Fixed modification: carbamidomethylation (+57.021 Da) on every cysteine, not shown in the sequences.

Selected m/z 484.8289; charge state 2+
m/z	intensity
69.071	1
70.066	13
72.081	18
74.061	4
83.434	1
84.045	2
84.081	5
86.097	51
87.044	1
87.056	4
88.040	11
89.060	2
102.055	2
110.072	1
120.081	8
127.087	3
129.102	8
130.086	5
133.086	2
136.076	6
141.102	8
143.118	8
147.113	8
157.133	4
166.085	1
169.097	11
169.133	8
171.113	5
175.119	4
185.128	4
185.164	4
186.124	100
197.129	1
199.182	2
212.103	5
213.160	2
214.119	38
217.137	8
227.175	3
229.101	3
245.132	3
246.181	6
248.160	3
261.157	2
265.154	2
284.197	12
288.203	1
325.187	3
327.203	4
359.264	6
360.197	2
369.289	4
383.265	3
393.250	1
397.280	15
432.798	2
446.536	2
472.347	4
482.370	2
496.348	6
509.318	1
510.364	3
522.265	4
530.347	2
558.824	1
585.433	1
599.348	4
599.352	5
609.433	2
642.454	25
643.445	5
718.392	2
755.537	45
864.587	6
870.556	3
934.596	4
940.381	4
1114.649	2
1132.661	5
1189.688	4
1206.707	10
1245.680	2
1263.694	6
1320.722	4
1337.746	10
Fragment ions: y1 +K = 147.113, y2 +V = 246.181, y3 +L = 359.264, y4 +L = 472.347, y5 +L = 585.433, y6 +G = 642.454, y7 +I = 755.537, b2 +NV = 214.119, b3 +I = 327.203, y1-H2O = 129.102, y1-NH3 = 130.086, a1 = 87.056, a2 = 186.124, int(IG-CO) = 143.118, int(IG) = 171.113, int(VI-CO) = 185.164, int(LL-CO) = 199.182, int(VI) = 213.160, int(LL) = 227.175, int(IGL) = 284.197, int(VIGL) = 383.265, int(IGLL) = 397.280, V immonium = 72.081, K-NH3 immonium = 84.081, L/I immonium = 86.097
Potential peptides:
1. NVIGLLLVK (confidence 99%)
Molecular formula: C46H85N11O11
Theoretical neutral mass: 967.6430 Da
Precursor mass error: +0.3 ppm
Explained intensity: 61%
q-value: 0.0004
Order not fixed by the main ion series: N1-V2

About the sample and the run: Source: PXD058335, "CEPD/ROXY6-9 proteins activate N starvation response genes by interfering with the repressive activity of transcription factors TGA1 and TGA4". Sample species: Arabidopsis thaliana. The sample: strain: Col-0; material: root; treatment: biotin 150 µM, 1 h; extract: streptavidin pull-down of biotinylated proteins. Protein cleavage by trypsin. These spectra were measured on Q Exactive HF. Fragments with a clear isotope pattern were recalculated as singly charged ions.